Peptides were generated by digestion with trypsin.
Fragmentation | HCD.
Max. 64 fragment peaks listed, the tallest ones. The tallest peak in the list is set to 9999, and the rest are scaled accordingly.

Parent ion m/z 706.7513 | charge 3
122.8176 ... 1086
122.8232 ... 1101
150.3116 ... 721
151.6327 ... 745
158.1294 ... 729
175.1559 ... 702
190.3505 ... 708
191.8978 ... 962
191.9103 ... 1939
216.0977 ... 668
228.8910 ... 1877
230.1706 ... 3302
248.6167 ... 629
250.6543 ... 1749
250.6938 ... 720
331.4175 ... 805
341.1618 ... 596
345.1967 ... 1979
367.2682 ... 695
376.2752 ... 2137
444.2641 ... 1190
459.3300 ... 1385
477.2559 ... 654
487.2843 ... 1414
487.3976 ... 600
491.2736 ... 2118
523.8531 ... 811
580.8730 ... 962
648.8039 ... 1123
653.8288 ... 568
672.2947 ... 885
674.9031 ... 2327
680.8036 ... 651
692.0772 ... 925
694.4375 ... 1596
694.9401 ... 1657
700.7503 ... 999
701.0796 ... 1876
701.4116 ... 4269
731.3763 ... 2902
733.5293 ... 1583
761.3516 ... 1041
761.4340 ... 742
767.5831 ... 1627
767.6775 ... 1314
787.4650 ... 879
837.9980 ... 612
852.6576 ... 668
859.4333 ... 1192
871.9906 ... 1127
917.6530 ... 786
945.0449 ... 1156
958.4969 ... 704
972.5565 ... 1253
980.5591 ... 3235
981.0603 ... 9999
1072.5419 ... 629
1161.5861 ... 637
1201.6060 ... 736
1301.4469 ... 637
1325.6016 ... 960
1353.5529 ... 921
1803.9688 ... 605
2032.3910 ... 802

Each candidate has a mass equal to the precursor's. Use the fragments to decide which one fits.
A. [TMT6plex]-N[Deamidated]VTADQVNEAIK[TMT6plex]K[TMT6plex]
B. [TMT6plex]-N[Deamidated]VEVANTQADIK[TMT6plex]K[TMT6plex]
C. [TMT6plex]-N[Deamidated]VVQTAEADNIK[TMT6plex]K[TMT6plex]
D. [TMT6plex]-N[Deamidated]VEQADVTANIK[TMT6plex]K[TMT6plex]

A: [TMT6plex]-N[Deamidated]VTADQVNEAIK[TMT6plex]K[TMT6plex].

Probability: 99%
Ions assigned: cleaved tag = 230.17; b1 = 345.20; y2 2+ = 367.27; y1 = 376.28; b2 = 444.26; y4 2+ = 459.33; y5 2+ = 523.85; y6 2+ = 580.87; y8 2+ = 694.44; y8 2+ isotope = 694.94; parent-H2O 3+ = 700.75; parent-NH3 3+ = 701.08; parent-NH3 3+ isotope = 701.41; b5 = 731.38; y2 = 733.53; y10 2+ = 787.47; y11 2+ = 838.00; b6 = 859.43; b12 2+ = 871.99; y4 = 917.65; b7 = 958.50; b8 = 1072.54; b9 = 1201.61